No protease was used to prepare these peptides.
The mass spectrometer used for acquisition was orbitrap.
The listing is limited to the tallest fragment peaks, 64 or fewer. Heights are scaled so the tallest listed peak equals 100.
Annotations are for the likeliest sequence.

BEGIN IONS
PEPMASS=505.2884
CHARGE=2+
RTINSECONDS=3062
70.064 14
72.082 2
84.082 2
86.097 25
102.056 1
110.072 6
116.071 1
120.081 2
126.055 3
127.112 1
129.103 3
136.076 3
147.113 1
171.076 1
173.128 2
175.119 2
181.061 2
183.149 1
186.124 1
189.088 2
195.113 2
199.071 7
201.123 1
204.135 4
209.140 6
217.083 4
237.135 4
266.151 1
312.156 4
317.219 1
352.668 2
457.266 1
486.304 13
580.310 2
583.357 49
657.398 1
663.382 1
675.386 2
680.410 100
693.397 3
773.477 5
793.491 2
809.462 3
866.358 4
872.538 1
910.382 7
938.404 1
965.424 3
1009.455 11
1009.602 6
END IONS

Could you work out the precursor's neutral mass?
1008.562 Da, found by subtracting 1.00728 from the m/z and multiplying the difference by 2.

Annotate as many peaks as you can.
y1 +R at 175.119, y4 +PTL at 486.304, y5 +P at 583.357, y6 +P at 680.410, y7 +L at 793.491, b2 +ES at 217.083, y6-NH3 at 663.382, b2-H2O at 199.071, b3-H2O at 312.156, a1 at 102.056, a2 at 189.088, SL-CO internal at 173.128, PP internal at 195.113, SL internal at 201.123, imm(P) at 70.064, imm(L/I) at 86.097

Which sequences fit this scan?
ESLPPPTLR
Confidence in the match: 0.99
Other possibilities: none found
Probable second peptide in the scan: HVIETLIGK (2+, m/z 505.31): y1 at 147.113, y2 at 204.135, b2 at 237.135, y3 at 317.219, b5 at 580.310, b6 at 693.397, y7 at 773.477